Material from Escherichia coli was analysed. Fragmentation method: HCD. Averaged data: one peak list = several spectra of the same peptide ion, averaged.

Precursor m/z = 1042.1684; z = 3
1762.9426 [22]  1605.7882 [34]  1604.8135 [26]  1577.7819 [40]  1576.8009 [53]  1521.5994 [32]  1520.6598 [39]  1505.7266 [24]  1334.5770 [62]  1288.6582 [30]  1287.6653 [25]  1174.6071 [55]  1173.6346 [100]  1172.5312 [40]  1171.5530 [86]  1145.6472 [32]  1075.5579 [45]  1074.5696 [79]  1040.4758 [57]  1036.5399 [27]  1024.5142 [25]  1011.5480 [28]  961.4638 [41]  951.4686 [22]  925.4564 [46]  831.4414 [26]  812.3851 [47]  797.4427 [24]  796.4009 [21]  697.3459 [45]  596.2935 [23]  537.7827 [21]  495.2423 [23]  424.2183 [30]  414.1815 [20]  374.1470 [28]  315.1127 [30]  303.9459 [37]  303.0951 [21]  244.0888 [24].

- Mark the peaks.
  424.2183 [y3+], 495.2423 [y4+], 537.7827 [b8++], 596.2935 [y5+], 697.3459 [y6+], 812.3851 [y7+], 925.4564 [y8+], 961.4638 [b7+], 1040.4758 [y9+], 1074.5696 [b8+], 1075.5579 [b8+ iso1], 1145.6472 [a9+], 1171.5530 [y10+], 1173.6346 [b9+], 1287.6653 [b10+], 1288.6582 [b10+ iso1], 1334.5770 [y11+], 1505.7266 [b12+], 1520.6598 [y12+], 1576.8009 [a13+], 1577.7819 [a13+ iso1], 1604.8135 [b13+]

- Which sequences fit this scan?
  YLINRDWLVNMSVWYMDIDTTANYK [firm, 99%]

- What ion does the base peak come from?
  m/z 1173.6346 is identified as b9+, representing the first 9 residues (YLINRDWLV), charge 1+.

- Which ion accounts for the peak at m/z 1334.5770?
  The peak at m/z 1334.5770 comes from y11+, that is, the last 11 residues (YMDIDTTANYK), charge 1+.

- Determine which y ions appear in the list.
  y3, y4, y5, y6, y7, y8, y9, y10, y11 and y12.

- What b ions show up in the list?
  b7, b8, b9, b10, b12 and b13.